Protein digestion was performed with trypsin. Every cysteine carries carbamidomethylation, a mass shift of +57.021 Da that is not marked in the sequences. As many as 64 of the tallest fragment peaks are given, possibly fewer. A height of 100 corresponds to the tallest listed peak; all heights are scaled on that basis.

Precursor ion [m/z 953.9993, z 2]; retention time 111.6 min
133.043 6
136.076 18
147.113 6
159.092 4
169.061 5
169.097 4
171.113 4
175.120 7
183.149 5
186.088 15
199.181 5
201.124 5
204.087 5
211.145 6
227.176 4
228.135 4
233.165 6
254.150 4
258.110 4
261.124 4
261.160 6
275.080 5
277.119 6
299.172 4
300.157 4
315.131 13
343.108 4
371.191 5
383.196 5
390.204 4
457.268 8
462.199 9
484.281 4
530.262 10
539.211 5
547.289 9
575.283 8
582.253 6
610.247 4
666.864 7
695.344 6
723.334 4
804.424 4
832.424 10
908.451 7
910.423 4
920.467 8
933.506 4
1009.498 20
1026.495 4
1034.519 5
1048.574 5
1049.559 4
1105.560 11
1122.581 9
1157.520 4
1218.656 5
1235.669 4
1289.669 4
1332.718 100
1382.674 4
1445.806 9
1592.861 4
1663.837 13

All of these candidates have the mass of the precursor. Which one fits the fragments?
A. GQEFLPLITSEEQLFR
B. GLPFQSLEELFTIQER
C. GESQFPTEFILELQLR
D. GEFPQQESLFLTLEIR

Option A: GQEFLPLITSEEQLFR. Count the b and y ions that match: 13 for A, 2 for B, 1 for C and 1 for D.

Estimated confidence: 0.99
Labelled peaks: b2-NH3+ 169.061, y1+ 175.120, internal LP-CO 183.149, b2+ 186.088, internal LI-CO 199.181, internal LP 211.145, internal LI 227.176, internal FL-CO 233.165, internal QE 258.110, internal FL 261.160, internal EF 277.119, b3+ 315.131, internal EQL 371.191, internal EFL 390.204, b4+ 462.199, a5+ 547.289, b5+ 575.283, y11++ 666.864, y7+ 908.451, y8+ 1009.498, y9-NH3+ 1105.560, y9+ 1122.581, y10+ 1235.669, y11+ 1332.718, y12+ 1445.806, y13+ 1592.861